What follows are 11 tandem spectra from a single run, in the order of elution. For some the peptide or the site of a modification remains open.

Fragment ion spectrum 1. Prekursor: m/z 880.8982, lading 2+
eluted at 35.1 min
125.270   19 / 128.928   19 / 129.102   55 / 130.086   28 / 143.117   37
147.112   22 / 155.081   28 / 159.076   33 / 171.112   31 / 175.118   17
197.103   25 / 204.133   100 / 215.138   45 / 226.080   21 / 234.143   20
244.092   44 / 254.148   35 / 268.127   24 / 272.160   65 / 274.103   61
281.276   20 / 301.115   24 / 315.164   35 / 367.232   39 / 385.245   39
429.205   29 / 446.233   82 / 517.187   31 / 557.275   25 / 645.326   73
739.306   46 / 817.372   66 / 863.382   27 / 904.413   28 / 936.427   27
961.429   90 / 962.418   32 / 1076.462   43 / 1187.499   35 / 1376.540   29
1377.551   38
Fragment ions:
147.11  y1
204.13  y2
446.23  y4
645.33  y6
817.37  y8
904.41  y9
961.43  y10
1076.46  y11
739.31  y15++
171.11  b2
385.25  b4
1187.50  b13
129.10  y1-H2O
130.09  y1-NH3
315.16  y3-NH3
429.21  y4-NH3
367.23  b4-H2O
143.12  a2
159.08  int TG
215.14  int IT
244.09  int DQ
254.15  int GIT-H2O
272.16  int GIT
274.10  int TGD
301.12  int GDQ
Likeliest peptide: LGITGDQN[+0.9840]GSGDAQNQGK
Probability correct: 98%
PTMs: deamidation on N8 | Backbone bonds with an ion: 12 of 17

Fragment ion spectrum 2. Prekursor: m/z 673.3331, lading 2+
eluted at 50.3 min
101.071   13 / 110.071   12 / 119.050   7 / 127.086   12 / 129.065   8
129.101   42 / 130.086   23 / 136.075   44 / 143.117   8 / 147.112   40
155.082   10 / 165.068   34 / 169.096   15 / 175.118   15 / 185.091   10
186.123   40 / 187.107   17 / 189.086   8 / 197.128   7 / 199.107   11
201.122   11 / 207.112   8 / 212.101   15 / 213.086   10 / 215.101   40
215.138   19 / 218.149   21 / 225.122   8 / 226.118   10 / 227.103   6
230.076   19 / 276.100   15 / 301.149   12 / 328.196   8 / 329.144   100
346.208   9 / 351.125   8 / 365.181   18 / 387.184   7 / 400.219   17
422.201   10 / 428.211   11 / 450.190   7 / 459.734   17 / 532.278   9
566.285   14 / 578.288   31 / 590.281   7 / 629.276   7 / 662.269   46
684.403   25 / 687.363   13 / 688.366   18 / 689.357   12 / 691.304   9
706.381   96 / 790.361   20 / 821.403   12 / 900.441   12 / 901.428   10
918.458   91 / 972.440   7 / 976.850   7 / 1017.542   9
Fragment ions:
147.11  y1
218.15  y2
346.21  y3
684.40  y6
821.40  y7
918.46  y8
459.73  y8++
566.29  y10++
215.10  b2
329.14  b3
428.21  b4
662.27  b6
129.10  y1-H2O
130.09  y1-NH3
201.12  y2-NH3
328.20  y3-H2O
900.44  y8-H2O
901.43  y8-NH3
187.11  a2
301.15  a3
400.22  a4
197.13  int VP
226.12  int PQ
230.08  int DN
101.07  immonium Q
Likeliest peptide: VDNVPDPQLQAK with a sodium ion in place of a proton (+21.982 Da); the site is not settled
Probability correct: 90%

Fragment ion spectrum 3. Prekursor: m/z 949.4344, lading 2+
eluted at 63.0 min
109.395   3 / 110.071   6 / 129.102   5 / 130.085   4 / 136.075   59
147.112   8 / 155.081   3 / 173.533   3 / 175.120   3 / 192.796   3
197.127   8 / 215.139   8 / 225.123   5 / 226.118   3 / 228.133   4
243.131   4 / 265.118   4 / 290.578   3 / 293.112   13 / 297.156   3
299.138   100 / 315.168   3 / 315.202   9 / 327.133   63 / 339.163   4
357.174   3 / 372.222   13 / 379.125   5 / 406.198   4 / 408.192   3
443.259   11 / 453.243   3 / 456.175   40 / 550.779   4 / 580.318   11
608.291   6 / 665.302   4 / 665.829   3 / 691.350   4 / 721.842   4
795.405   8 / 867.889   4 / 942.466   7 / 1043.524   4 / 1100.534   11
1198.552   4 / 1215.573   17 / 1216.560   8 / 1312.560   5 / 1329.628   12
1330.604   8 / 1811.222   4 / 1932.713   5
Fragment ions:
147.11  y1
315.20  y3
372.22  y4
443.26  y5
580.32  y6
795.41  y8
942.47  y9
1043.52  y10
1100.53  y11
550.78  y11++
1215.57  y12
608.29  y12++
1329.63  y13
665.30  y13++
721.84  y14++
327.13  b2
456.18  b3
129.10  y1-H2O
130.09  y1-NH3
691.35  y7-NH3
1198.55  y12-NH3
299.14  a2
155.08  int GP
215.14  int EI-CO
225.12  int EI-H2O
226.12  int AGP
228.13  int IN
243.13  int EI
265.12  int YE-CO
293.11  int YE
297.16  int AGPA
339.16  int EIN-H2O
357.17  int EIN
406.20  int YEI
110.07  immonium H
136.08  immonium Y
Likeliest peptide: YYEINN[+0.9840]GTFSQHAGPAK
Probability correct: 99%
PTMs: deamidation on N6 | Backbone bonds with an ion: 13 of 16

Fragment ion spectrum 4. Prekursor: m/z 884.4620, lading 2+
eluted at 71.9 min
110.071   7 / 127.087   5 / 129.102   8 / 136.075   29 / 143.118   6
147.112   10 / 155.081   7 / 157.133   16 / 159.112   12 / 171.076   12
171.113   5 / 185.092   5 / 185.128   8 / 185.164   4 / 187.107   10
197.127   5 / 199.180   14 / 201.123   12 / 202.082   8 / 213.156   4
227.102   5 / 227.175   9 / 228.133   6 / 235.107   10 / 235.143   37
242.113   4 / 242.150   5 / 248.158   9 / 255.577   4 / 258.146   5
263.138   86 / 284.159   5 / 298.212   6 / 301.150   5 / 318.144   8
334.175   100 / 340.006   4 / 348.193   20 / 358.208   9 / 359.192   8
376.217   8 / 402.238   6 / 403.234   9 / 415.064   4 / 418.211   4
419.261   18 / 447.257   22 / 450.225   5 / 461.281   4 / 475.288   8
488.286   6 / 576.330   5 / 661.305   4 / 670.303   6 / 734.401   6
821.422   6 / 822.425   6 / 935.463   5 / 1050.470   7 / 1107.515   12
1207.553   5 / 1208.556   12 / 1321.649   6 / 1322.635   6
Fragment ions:
147.11  y1
248.16  y2
376.22  y3
475.29  y4
576.33  y5
734.40  y7
821.42  y8
935.46  y9
1107.52  y11
1208.56  y12
1321.65  y13
263.14  b2
334.18  b3
447.26  b4
129.10  y1-H2O
358.21  y3-H2O
359.19  y3-NH3
235.14  a2
419.26  a4
157.13  int AI-CO
185.13  int AI
199.18  int II-CO
201.12  int TV
202.08  int NS
227.18  int II
228.13  int VQ
235.11  int YA
298.21  int AII
136.08  immonium Y
Likeliest peptide: VYAIITGN[+0.9840]NSGTTVQTK
Probability correct: 85%
Could also be: VYAIITGNN[+0.9840]SGTTVQTK - 15%
Same sequence; the site is what is uncertain.
PTMs: deamidation on N8 | Backbone bonds with an ion: 13 of 16

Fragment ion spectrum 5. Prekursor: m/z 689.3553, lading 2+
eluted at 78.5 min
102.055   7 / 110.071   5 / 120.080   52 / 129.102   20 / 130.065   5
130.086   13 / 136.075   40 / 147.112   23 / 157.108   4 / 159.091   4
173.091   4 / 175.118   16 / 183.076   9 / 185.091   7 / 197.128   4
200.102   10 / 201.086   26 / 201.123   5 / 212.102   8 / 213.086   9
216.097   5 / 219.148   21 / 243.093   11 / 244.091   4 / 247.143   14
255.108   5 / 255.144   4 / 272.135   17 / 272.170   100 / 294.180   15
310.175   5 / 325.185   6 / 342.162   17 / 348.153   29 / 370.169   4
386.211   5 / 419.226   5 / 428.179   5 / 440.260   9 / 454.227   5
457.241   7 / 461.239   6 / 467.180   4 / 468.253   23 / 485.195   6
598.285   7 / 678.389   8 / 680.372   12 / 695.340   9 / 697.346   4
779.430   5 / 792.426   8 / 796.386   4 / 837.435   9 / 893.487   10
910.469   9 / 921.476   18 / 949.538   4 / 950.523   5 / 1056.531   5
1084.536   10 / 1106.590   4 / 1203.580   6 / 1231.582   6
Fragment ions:
175.12  y1
272.17  y2
680.37  y6
779.43  y7
949.54  y9
213.09  b2
428.18  b4
485.20  b5
598.29  b6
697.35  b7
893.49  b9
157.11  y1-H2O
255.14  y2-NH3
370.17  y3-NH3
467.18  b5-H2O
185.09  a2
294.18  int PVP
Likeliest peptide: DPNTGIVPVPDPR via the M+1 peak
Probability correct: 90%
PTMs: none | Backbone bonds with an ion: 8 of 12

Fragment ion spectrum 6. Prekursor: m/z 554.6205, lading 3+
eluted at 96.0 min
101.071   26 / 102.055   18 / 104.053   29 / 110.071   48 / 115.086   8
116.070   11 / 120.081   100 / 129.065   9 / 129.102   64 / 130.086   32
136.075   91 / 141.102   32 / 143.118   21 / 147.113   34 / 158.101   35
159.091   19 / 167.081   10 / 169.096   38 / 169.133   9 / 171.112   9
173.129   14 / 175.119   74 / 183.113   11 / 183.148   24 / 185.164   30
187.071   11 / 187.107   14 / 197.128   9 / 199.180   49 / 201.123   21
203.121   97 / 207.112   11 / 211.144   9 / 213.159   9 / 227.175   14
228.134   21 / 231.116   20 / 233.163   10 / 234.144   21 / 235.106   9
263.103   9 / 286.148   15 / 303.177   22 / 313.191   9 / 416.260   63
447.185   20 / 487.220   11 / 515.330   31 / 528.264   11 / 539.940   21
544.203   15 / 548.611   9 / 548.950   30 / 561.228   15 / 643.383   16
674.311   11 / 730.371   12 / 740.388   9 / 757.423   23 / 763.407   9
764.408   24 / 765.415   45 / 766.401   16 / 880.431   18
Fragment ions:
175.12  y1
303.18  y2
416.26  y3
515.33  y4
643.38  y5
757.42  y6
231.12  b2
286.15  y2-NH3
203.12  a2
548.61  precursor-NH3+++
447.19  int PAYD
561.23  int PAYDN
674.31  int PAYDNL
101.07  immonium Q
104.05  immonium M
136.08  immonium Y
548.95  precursor-NH3+++ M+1
Likeliest peptide: MVPAYDNLNQVIQR via the M+1 peak
Probability correct: 98%
PTMs: none | Backbone bonds with an ion: 7 of 13

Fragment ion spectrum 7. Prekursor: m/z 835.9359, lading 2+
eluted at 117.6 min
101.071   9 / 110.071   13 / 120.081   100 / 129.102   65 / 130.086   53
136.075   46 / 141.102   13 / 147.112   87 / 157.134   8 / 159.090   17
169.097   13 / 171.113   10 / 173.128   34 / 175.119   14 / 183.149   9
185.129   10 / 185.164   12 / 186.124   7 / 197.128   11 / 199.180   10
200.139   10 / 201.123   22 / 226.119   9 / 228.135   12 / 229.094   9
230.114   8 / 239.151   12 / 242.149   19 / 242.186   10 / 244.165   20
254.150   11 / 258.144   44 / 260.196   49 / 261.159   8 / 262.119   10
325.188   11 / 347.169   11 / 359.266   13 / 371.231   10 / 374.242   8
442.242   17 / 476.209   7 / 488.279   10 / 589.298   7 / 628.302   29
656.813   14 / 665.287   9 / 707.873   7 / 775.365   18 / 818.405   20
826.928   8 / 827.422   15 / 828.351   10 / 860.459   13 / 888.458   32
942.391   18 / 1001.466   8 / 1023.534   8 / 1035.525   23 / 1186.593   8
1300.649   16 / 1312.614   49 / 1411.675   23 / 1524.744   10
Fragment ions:
147.11  y1
260.20  y2
442.24  b4
628.30  b6
775.37  b7
888.46  b8
1035.53  b9
1411.68  b12
1524.74  b13
129.10  y1-H2O
130.09  y1-NH3
242.19  y2-H2O
239.15  b2-NH3
860.46  a8
826.93  precursor-H2O++
827.42  precursor-NH3++
120.08  immonium F
Likeliest peptide: VRADADFIFFNN[+0.9840]LK
Probability correct: 40%
Could also be: VRADADFIFFNNLK via the M+1 peak - 35%; VRADADFIFFN[+0.9840]NLK - 15%
A deamidated peptide is hard to tell from a heavier isotope of the unmodified one.

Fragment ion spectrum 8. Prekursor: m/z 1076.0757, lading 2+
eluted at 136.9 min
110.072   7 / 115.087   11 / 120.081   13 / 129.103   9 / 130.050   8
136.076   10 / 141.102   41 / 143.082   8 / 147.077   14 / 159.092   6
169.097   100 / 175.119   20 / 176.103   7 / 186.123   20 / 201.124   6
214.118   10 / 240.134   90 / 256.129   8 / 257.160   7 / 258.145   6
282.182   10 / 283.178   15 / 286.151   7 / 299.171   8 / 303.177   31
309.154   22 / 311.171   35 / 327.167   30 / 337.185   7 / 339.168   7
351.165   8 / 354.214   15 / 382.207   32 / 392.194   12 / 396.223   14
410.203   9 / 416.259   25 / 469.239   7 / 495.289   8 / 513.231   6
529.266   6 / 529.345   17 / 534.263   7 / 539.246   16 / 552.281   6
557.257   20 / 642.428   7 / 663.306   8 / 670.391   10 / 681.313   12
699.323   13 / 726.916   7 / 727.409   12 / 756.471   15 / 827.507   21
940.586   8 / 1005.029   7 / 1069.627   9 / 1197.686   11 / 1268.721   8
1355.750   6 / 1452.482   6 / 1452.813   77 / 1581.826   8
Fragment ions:
175.12  y1
303.18  y2
416.26  y3
529.35  y4
642.43  y5
756.47  y6
827.51  y7
940.59  y8
1069.63  y9
1197.69  y10
1268.72  y11
1355.75  y12
1452.81  y13
726.92  y13++
1005.03  y19++
143.08  b2
240.13  b3
311.17  b4
382.21  b5
469.24  b6
699.32  b8
286.15  y2-NH3
552.28  b7-H2O
681.31  b8-H2O
115.09  a2
283.18  a4
354.21  a5
141.10  int AP-CO
169.10  int AP
256.13  int PSA
299.17  int IAN
327.17  int PAAS
513.23  int PSAQE
557.26  int PAASTE
Likeliest peptide: AAPAASTEPSAQEIANLLIQR
Probability correct: 99%
PTMs: none | Backbone bonds with an ion: 18 of 20 | Termini: one end was not made by the enzyme

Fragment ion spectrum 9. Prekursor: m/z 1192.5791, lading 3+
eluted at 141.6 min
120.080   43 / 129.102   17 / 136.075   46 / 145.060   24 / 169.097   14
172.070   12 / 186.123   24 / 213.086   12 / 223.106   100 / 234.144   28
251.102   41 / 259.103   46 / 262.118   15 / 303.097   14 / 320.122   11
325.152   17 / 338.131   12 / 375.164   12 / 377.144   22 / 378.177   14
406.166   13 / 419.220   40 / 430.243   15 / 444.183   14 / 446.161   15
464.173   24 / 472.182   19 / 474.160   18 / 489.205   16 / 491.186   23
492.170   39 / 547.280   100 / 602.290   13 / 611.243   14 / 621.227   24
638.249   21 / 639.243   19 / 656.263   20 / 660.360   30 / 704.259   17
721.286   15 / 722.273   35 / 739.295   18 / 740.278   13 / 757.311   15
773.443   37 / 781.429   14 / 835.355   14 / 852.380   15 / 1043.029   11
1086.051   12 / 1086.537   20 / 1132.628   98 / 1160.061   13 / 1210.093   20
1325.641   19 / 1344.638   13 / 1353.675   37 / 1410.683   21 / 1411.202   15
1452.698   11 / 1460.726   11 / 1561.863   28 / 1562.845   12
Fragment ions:
234.14  y2
419.22  y4
547.28  y6
660.36  y7
773.44  y8
1132.63  y11
1561.86  y14
781.43  y14++
1086.05  y20++
1210.09  y22++
1353.68  y25++
1460.73  y27++
251.10  b2
338.13  b3
656.26  b6
757.31  b7
129.10  y1-H2O
1344.64  y25-H2O++
320.12  b3-H2O
377.14  b4-H2O
491.19  b5-H2O
492.17  b5-NH3
638.25  b6-H2O
639.24  b6-NH3
739.30  b7-H2O
740.28  b7-NH3
852.38  b8-H2O
223.11  a2
145.06  int SG
172.07  int GN
259.10  int SGN
262.12  int NF
406.17  int SGNF
430.24  int PFK[+57.0215]
120.08  immonium F
136.08  immonium Y
Likeliest peptide: SYSGNFTIGTETFSGYTNSPFK[+57.0215]PYVLIGAGQSK
Probability correct: 40%

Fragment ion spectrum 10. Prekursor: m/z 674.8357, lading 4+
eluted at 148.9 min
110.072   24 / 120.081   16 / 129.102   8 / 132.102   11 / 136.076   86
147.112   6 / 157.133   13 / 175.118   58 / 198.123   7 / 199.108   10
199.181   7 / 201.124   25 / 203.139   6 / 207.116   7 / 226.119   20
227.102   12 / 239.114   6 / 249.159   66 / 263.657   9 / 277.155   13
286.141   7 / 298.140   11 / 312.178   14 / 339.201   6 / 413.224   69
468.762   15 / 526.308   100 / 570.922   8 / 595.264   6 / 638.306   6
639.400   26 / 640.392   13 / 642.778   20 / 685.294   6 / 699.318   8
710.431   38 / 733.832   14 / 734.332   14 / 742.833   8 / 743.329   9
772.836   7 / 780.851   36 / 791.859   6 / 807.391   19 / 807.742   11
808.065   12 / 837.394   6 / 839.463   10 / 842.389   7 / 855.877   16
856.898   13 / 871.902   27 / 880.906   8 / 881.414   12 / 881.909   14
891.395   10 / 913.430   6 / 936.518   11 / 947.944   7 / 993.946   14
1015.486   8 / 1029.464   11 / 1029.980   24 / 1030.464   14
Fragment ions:
175.12  y1
312.18  y2
413.22  y3
207.12  y3++
526.31  y4
263.66  y4++
639.40  y5
710.43  y6
839.46  y7
936.52  y8
468.76  y8++
807.39  y21+++
277.16  b2
780.85  b13++
837.39  b14++
880.91  b15++
993.95  b17++
1029.46  b18++
871.90  b15-H2O++
249.16  a2
198.12  int PQ-CO
199.11  int PE-CO
201.12  int LS
226.12  int PQ
227.10  int PE
239.11  int TH
286.14  int GDL
298.14  int PEA
339.20  int LPQ
110.07  immonium H
136.08  immonium Y
881.41  b15++ M+1
881.91  b15++ M+2
Likeliest peptide: YLPQLLEHIENGDLSPEAIITHR with a calcium ion in place of two protons (+37.947 Da) (unlocalised)
Probability correct: 90%

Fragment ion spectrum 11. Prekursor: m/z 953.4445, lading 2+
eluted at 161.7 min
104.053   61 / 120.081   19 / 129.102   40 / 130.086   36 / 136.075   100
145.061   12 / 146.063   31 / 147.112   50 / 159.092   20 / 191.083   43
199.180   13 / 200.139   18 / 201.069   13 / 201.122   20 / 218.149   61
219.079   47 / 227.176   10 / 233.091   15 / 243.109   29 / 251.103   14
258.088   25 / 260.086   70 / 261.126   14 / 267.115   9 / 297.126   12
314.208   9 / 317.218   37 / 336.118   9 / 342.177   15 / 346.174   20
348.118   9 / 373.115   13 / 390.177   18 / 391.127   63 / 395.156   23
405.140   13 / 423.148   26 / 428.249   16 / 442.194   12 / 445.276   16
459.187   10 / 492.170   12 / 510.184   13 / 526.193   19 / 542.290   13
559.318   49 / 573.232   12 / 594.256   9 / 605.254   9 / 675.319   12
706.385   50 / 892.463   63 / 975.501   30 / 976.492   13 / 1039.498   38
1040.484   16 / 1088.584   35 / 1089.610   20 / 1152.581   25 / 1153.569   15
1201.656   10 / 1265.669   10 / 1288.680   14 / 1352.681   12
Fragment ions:
147.11  y1
218.15  y2
317.22  y3
445.28  y4
559.32  y5
706.39  y6
892.46  y7
1039.50  y8
1152.58  y9
1265.67  y10
219.08  b2
391.13  b4
129.10  y1-H2O
130.09  y1-NH3
200.14  y2-H2O
201.12  y2-NH3
428.25  y4-NH3
542.29  y5-NH3
975.50  y8-CH4SO
1088.58  y9-CH4SO
201.07  b2-H2O
258.09  b3-H2O
373.12  b4-H2O
191.08  a2
145.06  int SG
199.18  int LL-CO
227.18  int LL
233.09  int YS-H2O
243.11  int NQ
251.10  int YS
260.09  int SGD
261.13  int LM[+15.9949]
314.21  int SLL
336.12  int GDY
342.18  int NQV
390.18  int FNQ
423.15  int SGDY
104.05  immonium M
120.08  immonium F
136.08  immonium Y
159.09  immonium W
Likeliest peptide: MSGDYSLLM[+15.9949]WFNQVAK
Probability correct: 75%

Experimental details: The protease here was trypsin. Fragmentation by HCD; spectra measured on Q Exactive.